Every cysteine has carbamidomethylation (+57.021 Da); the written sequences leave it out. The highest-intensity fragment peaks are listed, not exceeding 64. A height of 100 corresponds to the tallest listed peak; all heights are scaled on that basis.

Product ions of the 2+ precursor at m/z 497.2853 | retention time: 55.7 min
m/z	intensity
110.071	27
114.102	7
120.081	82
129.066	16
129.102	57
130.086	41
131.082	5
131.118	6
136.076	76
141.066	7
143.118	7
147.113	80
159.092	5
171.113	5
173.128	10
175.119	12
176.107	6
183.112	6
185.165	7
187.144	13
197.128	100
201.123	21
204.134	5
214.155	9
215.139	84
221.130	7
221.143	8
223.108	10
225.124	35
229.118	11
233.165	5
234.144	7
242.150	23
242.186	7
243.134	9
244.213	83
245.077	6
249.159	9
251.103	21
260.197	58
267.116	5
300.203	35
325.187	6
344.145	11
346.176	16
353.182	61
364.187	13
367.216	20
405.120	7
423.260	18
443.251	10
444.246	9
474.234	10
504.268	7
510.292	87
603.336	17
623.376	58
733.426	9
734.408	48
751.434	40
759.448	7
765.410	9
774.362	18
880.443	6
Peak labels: 147.113 -> y1 +K; 260.197 -> y2 +I; 423.260 -> y3 +Y; 510.292 -> y4 +S; 623.376 -> y5 +I; 751.434 -> y6 +Q; 243.134 -> b2 +EL; 129.102 -> y1-H2O; 130.086 -> y1-NH3; 242.186 -> y2-H2O; 733.426 -> y6-H2O; 734.408 -> y6-NH3; 367.216 -> y6-H2O 2+; 225.124 -> b2-H2O; 353.182 -> b3-H2O; 215.139 -> a2; 173.128 -> int. IS-CO; 183.112 -> int. IS-H2O; 201.123 -> int. IS; 214.155 -> int. LQ-CO; 223.108 -> int. SY-CO; 242.150 -> int. LQ; 251.103 -> int. SY; 346.176 -> int. ISY-H2O; 364.187 -> int. ISY; 136.076 -> imm Y
Top candidate: ELQISYIK
Probability: 99%
Precursor mass error: +1.8 ppm
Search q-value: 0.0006
From protein: Uncharacterized protein (EHI_007490, C4LYC1)
Protein positions: 56-63
Taxon: Entamoeba histolytica
Observed mass: 992.556 Da

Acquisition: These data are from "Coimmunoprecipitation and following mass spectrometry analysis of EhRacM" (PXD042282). The biological material was derived from Entamoeba histolytica HM-1:IMSS. Sample conditions: strain: HM-1:IMSS; material: trophozoites; genotype: empty vector (pEhEx-HA mock); treatment: DSP crosslinking; medium: BIS medium; extract: anti-HA co-immunoprecipitation eluate. Enzyme: trypsin. Instrument: Orbitrap Fusion Lumos.